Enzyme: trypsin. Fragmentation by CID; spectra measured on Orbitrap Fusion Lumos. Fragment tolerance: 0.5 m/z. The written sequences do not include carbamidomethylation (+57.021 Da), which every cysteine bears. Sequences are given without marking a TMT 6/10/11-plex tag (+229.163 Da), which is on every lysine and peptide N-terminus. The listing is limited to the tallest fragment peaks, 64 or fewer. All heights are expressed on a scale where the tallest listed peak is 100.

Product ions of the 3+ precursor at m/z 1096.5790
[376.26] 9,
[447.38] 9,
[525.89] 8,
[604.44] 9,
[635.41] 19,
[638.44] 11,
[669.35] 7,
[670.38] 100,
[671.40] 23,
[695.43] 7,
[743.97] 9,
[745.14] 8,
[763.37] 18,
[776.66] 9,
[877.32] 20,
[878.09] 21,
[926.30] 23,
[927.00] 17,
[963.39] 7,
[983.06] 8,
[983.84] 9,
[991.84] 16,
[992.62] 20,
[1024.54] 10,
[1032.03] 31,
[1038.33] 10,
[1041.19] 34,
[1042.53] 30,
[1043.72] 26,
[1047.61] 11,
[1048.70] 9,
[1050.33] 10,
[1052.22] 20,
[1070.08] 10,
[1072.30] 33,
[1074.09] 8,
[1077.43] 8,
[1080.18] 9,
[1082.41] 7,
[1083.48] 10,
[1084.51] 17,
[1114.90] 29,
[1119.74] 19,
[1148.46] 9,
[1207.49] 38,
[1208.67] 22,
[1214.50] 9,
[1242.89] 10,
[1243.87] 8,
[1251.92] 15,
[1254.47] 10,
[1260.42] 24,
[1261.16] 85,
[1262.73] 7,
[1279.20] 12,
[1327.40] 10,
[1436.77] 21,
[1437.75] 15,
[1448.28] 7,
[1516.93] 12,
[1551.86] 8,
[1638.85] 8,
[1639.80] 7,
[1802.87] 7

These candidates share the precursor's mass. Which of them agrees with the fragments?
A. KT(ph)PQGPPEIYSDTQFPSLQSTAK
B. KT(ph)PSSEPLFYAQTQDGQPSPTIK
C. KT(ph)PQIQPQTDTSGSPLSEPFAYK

A, which is KT(ph)PQGPPEIYSDTQFPSLQSTAK. Count of matched b and y ions: 22 for A, 4 for B and 5 for C.

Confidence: 99%
Fragment matches:
376.26 y1
447.38 y2
604.44 y9++
635.41 y4
638.44 b8-H3PO4++
670.38 b2-H3PO4
671.40 b2-H3PO4 13C
743.97 b9++
763.37 y5
776.66 y12++ or b10-H3PO4++
877.32 b12-H3PO4++
926.30 b12++
963.39 y7
991.84 b14-H3PO4++
1032.03 b14-H2O++
1041.19 b14++
1042.53 y8-H2O
1114.90 b15++
1119.74 y18++
1148.46 y19++
1207.49 y9
1208.67 y9 13C
1214.50 b18-H3PO4++
1260.42 y21++
1327.40 b19++
1436.77 y11
1437.75 y11 13C